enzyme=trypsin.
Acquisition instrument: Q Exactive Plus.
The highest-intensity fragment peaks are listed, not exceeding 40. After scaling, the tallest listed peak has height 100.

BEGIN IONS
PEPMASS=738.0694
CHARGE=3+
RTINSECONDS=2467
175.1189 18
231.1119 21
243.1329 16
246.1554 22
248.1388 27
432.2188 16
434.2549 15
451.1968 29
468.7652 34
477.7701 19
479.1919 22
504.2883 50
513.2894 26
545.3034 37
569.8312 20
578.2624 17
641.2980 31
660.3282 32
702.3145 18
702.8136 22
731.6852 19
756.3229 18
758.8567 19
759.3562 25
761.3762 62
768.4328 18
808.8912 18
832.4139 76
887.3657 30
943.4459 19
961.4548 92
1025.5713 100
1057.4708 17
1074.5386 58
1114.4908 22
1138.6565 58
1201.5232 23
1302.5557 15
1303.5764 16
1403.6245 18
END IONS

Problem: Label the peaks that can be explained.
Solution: 175.1189 -> y_1 +R, 432.2188 -> y_3 +QE, 545.3034 -> y_4 +L, 660.3282 -> y_5 +D, 761.3762 -> y_6 +T, 832.4139 -> y_7 +A, 961.4548 -> y_8 +E, 1074.5386 -> y_9 +L, 768.4328 -> b_7, 434.2549 -> b_8^2 +V, 477.7701 -> b_9^2 +S, 1025.5713 -> b_10 +A, 513.2894 -> b_10^2, 1138.6565 -> b_11 +I, 569.8312 -> b_11^2, 943.4459 -> y_8-18, 468.7652 -> b_9-18^2, 504.2883 -> b_10-18^2, 243.1329 -> int. LE

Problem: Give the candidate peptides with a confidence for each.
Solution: ALTRPTQVSAILEATDLQER
Confidence: 0.99
Another precursor seems to contribute: QFGYVVLTTSGGIMDHEEAR/3 at m/z 737.36, with 246.1554 -> y_2, 641.2980 -> y_5, 756.3229 -> y_6, 887.3657 -> y_7, 1057.4708 -> y_9, 1114.4908 -> y_10, 1201.5232 -> y_11, 1403.6245 -> y_13